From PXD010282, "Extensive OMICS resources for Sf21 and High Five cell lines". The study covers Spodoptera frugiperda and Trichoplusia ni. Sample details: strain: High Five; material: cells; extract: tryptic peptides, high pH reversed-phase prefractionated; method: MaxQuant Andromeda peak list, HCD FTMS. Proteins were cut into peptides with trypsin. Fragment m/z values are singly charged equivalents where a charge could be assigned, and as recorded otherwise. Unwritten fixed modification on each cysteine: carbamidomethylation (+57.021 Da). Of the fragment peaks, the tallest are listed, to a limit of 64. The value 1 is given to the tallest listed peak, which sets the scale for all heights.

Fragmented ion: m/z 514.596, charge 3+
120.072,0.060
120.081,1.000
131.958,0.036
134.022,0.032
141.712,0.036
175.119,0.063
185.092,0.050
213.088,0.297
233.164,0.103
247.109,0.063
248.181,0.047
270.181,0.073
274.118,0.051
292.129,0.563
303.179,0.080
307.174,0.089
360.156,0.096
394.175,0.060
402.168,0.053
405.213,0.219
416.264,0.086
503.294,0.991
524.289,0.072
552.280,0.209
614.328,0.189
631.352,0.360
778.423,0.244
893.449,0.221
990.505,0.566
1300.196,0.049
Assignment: SGFLFPDFQSLQR (prob. 99%)
Mods: none; Intensity explained: 90%; Neutral mass: 1540.766 Da; Residues whose order the peaks leave open: S1-F3
Matched peaks:
imm F: 120.081
y1: 175.119
internal PD-CO: 185.092
internal PD: 213.088
b3-H2O: 274.118
b3: 292.129
y2: 303.179
y5-H2O^2: 307.174
internal FPD: 360.156
b4: 405.213
y3: 416.264
y4: 503.294
a5: 524.289
b5: 552.280
y5-NH3: 614.328
y5: 631.352
y6: 778.423
y7: 893.449
y8: 990.505